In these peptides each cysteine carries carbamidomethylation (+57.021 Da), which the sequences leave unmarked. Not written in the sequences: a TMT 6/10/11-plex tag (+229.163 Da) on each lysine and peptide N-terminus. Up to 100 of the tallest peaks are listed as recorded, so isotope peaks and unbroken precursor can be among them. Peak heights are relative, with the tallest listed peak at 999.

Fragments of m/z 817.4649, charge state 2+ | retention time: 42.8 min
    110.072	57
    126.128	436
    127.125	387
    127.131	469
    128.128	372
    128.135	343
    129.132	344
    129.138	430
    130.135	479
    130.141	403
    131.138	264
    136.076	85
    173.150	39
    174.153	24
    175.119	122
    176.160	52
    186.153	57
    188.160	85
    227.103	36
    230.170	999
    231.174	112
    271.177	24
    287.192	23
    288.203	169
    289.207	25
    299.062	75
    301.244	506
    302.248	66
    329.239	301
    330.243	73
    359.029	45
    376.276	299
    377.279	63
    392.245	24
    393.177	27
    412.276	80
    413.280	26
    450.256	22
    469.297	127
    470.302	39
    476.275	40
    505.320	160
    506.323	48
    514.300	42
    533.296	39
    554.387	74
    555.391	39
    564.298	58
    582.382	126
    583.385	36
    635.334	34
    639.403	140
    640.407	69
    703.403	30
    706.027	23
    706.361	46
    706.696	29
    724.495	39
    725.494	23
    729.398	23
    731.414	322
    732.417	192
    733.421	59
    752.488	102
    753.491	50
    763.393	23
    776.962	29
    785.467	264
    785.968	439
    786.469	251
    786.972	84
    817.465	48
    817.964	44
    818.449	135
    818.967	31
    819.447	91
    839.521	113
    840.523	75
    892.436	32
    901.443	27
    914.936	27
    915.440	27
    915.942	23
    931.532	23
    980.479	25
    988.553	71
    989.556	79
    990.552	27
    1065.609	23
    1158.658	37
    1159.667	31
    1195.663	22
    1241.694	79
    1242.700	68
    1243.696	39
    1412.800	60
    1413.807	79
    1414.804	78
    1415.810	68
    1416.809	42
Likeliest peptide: VM[Oxidation]GLGLSPEEK
Confidence in the match: 0.99
Molecular formula: C66[13C]8H126N14[15N]2O22S
Monoisotopic mass: 1632.9162 Da
Protein match: Apoptosis-inducing factor 1, mitochondrial (Aifm1, Q9Z0X1)
Residues the ladder does not order: L6-S7, P8-E9
Peak assignments: {"126.13": "tag reporter", "127.13": "tag reporter", "127.13": "tag reporter", "128.13": "tag reporter", "128.14": "tag reporter", "129.13": "tag reporter", "129.14": "tag reporter", "130.14": "tag reporter", "130.14": "tag reporter", "131.14": "tag reporter", "230.17": "whole tag", "231.17": "whole tag iso1", "301.24": "a1", "302.25": "a1 iso1", "329.24": "b1", "330.24": "b1 iso1", "376.28": "y1", "377.28": "y1 iso1", "412.28": "b2-CH4SO", "413.28": "b2-CH4SO iso1", "469.30": "b3-CH4SO", "470.30": "b3-CH4SO iso1", "476.28": "b2", "505.32": "y2", "506.32": "y2 iso1", "533.30": "b3", "582.38": "b4-CH4SO", "583.39": "b4-CH4SO iso1", "639.40": "b5-CH4SO", "640.41": "b5-CH4SO iso1", "703.40": "b5", "731.41": "y4", "732.42": "y4 iso1", "733.42": "y4 iso2", "752.49": "b6-CH4SO", "753.49": "b6-CH4SO iso1", "785.47": "prec-CH4SO²⁺", "785.97": "prec-CH4SO²⁺ iso1", "786.47": "prec-CH4SO²⁺ iso2", "786.97": "prec-CH4SO²⁺ iso3", "817.47": "prec²⁺", "817.96": "prec²⁺ iso1", "839.52": "b7-CH4SO", "840.52": "b7-CH4SO iso1", "931.53": "y6", "988.55": "y7", "989.56": "y7 iso1", "990.55": "y7 iso2", "1065.61": "b9-CH4SO", "1158.66": "y9", "1159.67": "y9 iso1", "1241.69": "y10-CH4SO", "1242.70": "y10-CH4SO iso1", "1243.70": "y10-CH4SO iso2"}

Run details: Sample from Mus musculus. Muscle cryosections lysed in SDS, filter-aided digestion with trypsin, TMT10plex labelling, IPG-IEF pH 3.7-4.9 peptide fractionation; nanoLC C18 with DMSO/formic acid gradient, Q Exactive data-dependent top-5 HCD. Sample details: strain: C57BL/6 background; material: tibialis anterior muscle; health: mixed: healthy and Duchenne muscular dystrophy models; time: 80 weeks of age; multiplexed genotypes: wild type, mdx, mdx52 (3 mice each); fraction: IEF fraction 58. The sample was digested using trypsin. Instrument: Q Exactive (fragmentation by HCD).